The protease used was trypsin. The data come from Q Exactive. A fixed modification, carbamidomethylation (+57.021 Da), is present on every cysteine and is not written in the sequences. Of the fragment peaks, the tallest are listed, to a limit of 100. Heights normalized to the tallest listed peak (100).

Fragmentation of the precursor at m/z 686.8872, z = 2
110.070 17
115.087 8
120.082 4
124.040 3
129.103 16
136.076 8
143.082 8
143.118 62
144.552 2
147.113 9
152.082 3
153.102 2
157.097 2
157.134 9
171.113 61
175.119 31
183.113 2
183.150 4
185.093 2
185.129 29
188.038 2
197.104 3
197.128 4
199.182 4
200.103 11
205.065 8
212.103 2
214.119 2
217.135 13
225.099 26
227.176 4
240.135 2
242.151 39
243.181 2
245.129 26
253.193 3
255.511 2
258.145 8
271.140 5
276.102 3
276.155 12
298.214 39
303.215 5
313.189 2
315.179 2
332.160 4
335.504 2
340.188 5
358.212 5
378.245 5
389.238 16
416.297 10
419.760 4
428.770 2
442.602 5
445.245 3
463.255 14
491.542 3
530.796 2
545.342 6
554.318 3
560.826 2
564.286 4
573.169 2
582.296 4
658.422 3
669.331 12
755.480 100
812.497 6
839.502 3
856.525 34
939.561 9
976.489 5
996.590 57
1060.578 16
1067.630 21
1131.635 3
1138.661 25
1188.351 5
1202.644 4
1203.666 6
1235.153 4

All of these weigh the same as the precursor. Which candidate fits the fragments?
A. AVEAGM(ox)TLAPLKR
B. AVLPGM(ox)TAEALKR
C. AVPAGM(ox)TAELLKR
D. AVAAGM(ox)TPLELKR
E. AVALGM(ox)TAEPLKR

D. Matched b and y ions per candidate: 5 for A, 5 for B, 6 for C, 16 for D and 7 for E.

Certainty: 0.99
Peak assignments:
- 115.09: AA-28 internal
- 143.08: AA internal
- 143.12: a2
- 153.10: b2-18
- 171.11: b2
- 175.12: y1
- 200.10: AAG internal
- 205.07: GM(ox) internal
- 242.15: b3
- 276.10: AGM(ox) internal
- 303.22: y2
- 313.19: b4
- 340.19: PLE internal
- 378.25: y6^2
- 416.30: y3
- 419.76: y7-18^2
- 428.77: y7^2
- 530.80: y9^2
- 545.34: y4
- 658.42: y5
- 755.48: y6
- 839.50: y7-17
- 856.53: y7
- 939.56: y8-64
- 996.59: y9-64
- 1060.58: y9
- 1067.63: y10-64
- 1131.64: y10
- 1138.66: y11-64
- 1202.64: y11